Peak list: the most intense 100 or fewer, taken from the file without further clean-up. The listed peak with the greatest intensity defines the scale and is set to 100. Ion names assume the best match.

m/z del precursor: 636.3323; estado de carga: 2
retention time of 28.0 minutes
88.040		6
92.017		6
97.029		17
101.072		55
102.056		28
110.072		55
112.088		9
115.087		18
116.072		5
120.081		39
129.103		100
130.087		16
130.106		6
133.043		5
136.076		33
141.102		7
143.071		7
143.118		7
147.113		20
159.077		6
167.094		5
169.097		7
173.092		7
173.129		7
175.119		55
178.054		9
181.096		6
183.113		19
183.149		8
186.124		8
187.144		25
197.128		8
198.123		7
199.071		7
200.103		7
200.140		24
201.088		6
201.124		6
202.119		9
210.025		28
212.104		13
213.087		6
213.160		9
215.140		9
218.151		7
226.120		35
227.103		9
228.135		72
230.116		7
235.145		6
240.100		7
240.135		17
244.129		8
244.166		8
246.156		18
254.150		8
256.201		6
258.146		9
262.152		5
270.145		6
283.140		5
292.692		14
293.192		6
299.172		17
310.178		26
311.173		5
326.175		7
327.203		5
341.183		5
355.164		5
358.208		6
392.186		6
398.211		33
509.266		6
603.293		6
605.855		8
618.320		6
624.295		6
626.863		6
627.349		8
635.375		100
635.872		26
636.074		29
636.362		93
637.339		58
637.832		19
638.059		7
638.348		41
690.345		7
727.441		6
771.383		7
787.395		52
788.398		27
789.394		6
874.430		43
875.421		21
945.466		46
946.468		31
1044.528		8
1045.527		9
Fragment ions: y1 +R at 175.119, y2 +A at 246.156, y6 at 690.345, y7 +P at 787.395, y8 +S at 874.430, y9 +A at 945.466, y10 +V at 1044.528, b3 +GAV at 228.135, b4 +V at 327.203, a2 at 101.072, a3 at 200.140, internal VAS-H2O at 240.135, internal VAS at 258.146, E immonium at 102.056, R-NH3 immonium at 112.088, y7 M+1 at 788.398, y7 M+2 at 789.394, y9 M+1 at 946.468, y10 M+1 at 1045.527
Hits: {"GAVVASPSVEEAR": 0.99}
Mods: none
Elemental formula: C53H90N16O20
Precursor mass error: -1.3 ppm
Matched intensity: 29%
Bond coverage: 7 of 12
Residues whose order the peaks leave open: G1-V3, S8-E11

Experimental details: The proteins underwent trypsin digestion. These are HCD spectra acquired on Q Exactive HF.